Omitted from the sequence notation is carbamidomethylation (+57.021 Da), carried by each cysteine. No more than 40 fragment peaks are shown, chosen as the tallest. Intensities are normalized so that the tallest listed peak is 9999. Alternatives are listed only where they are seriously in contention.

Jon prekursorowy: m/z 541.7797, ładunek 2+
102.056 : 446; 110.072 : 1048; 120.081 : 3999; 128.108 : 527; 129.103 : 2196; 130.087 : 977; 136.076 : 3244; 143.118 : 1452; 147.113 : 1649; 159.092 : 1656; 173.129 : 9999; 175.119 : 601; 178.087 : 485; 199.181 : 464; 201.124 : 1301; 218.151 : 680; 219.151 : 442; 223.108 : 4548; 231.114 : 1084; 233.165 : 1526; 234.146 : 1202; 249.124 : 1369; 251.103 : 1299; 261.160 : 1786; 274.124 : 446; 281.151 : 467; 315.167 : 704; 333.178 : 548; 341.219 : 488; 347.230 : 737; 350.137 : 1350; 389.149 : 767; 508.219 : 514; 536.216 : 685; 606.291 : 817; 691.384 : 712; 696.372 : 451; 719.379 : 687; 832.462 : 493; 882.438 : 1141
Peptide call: SYLLCLDAK (confident)
Chemical formula: C48H79N11O15S
Theoretical neutral mass: 1081.5478 Da
Error: -2.7 ppm
Explained intensity: 36%
Bond coverage: 6 of 8
From protein: Carotenoid dioxygenase (cao-2, A7UXI1)
Position in protein: 568-576
Measured neutral mass: 1081.545 Da
Residues whose order the peaks leave open: S1-Y2, C5-L6
Labelled peaks: y1-18 (129.103), y1-17 (130.087), immonium Y (136.076), y1 (147.113), y2-17 (201.124), y2 (218.151), a2 (223.108), b2 (251.103), y3-18 (315.167), y3 (333.178), internal CLD (389.149), y5 (606.291), y6 (719.379), y7 (832.462)

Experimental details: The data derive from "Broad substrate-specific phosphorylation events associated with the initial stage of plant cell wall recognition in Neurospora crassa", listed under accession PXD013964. The sample is from Neurospora crassa. Experimental condition: strain: FGSC 2489; genotype: wild type; medium: Vogel's salts, pre-grown on 2% sucrose; treatment: cellobiose; dose: 0.5%; time: 2 minute. Protease used: trypsin. Note that the instrument was Q Exactive.